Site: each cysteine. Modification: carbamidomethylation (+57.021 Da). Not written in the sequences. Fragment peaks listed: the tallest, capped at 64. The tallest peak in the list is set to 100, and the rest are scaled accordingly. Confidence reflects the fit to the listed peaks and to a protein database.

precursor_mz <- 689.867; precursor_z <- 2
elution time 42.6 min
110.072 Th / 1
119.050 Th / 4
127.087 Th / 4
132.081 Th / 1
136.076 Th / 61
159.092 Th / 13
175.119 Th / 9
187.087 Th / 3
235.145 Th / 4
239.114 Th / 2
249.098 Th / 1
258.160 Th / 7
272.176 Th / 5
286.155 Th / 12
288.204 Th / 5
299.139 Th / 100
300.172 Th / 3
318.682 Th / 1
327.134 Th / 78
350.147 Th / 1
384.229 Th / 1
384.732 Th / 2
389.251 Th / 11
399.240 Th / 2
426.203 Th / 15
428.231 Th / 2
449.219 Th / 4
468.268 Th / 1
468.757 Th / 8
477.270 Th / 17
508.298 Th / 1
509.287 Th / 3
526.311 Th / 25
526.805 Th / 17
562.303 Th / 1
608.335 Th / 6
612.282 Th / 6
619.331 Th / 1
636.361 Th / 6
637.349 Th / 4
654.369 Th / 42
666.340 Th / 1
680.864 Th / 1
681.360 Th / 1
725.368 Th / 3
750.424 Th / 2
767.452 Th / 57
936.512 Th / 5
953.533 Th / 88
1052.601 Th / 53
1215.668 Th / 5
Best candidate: YYVWLQHTLR (99%)
PTMs: none | Molecular formula: C67H95N17O15 | Matched intensity: 97% | Bond coverage: 9 of 9 | Organism: Homo sapiens | Precursor neutral mass: 1377.719 Da | Residues the ladder does not order: none
Peak identities: immonium H 110.072 | immonium Y 136.076 | immonium W 159.092 | y(1) 175.119 | HT internal 239.114 | VW-CO internal 258.160 | WL-CO internal 272.176 | VW internal 286.155 | y(2) 288.204 | a(2) 299.139 | WL internal 300.172 | y(5)-H2O²⁺ 318.682 | b(2) 327.134 | y(6)²⁺ 384.229 | y(3) 389.251 | VWL internal 399.240 | b(3) 426.203 | WLQ internal 428.231 | YVW internal 449.219 | y(7)-H2O²⁺ 468.268 | y(7)-NH3²⁺ 468.757 | y(7)²⁺ 477.270 | y(4)-H2O 508.298 | y(4)-NH3 509.287 | y(4) 526.311 | y(8)²⁺ 526.805 | YVWL internal 562.303 | y(9)²⁺ 608.335 | b(4) 612.282 | y(5)-H2O 636.361 | y(5)-NH3 637.349 | y(5) 654.369 | p-H2O²⁺ 680.864 | p-NH3²⁺ 681.360 | b(5) 725.368 | y(6)-NH3 750.424 | y(6) 767.452 | y(7)-NH3 936.512 | y(7) 953.533 | y(8) 1052.601 | y(9) 1215.668

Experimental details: Species of origin: Homo sapiens. Digest: trypsin. The technique used to fragment the peptides was HCD.